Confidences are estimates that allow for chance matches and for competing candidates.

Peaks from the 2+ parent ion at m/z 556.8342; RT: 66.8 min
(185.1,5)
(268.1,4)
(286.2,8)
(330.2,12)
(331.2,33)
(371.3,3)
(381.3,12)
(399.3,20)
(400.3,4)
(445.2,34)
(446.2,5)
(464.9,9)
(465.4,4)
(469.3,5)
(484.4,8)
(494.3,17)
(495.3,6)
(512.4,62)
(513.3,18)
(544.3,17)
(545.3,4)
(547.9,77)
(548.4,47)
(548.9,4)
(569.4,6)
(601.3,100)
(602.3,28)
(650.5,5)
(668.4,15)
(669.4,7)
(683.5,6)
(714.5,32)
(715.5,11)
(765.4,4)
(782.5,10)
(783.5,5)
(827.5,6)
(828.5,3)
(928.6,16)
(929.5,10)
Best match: IATLLGVNPSK [99%]
Modified residues: none; Elemental formula: C50H89N13O15; Theoretical neutral mass: 1111.6601 Da; Cleavages seen: 7 of 10; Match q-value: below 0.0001; From protein: Uncharacterized protein (AB1Y20_012483, A0AB34ILI4); Protein positions: 303-313; Order not shown by the fragments: I1-A2, P9-K11
Identified fragments:
(185.1,5) = b2
(268.1,4) = b3-H2O
(286.2,8) = b3
(330.2,12) = n/a
(331.2,33) = y3
(371.3,3) = a4
(381.3,12) = b4-H2O
(399.3,20) = b4
(400.3,4) = b4 M+1
(445.2,34) = y4
(446.2,5) = y4 M+1
(464.9,9) = y9 2+
(465.4,4) = n/a
(469.3,5) = n/a
(484.4,8) = a5
(494.3,17) = b5-H2O
(495.3,6) = b5-H2O M+1
(512.4,62) = b5
(513.3,18) = b5 M+1
(544.3,17) = y5
(545.3,4) = y5 M+1
(547.9,77) = parent-H2O 2+
(548.4,47) = n/a
(548.9,4) = n/a
(569.4,6) = b6
(601.3,100) = y6
(602.3,28) = y6 M+1
(650.5,5) = b7-H2O
(668.4,15) = b7
(669.4,7) = b7 M+1
(683.5,6) = n/a
(714.5,32) = y7
(715.5,11) = y7 M+1
(765.4,4) = b8-NH3
(782.5,10) = b8
(783.5,5) = b8 M+1
(827.5,6) = y8
(828.5,3) = y8 M+1
(928.6,16) = y9
(929.5,10) = y9 M+1

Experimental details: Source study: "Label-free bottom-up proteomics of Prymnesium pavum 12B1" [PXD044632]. organism=Prymnesium parvum. The sample: strain: 12B1; material: lyophilized cell pellet; extract: tryptic peptides (urea/SDS lysate). Protein digestion was performed with trypsin. Spectra were acquired by CID fragmentation; the instrument was Orbitrap Fusion. Fragments were measured at unit resolution, so match them within 0.5 m/z.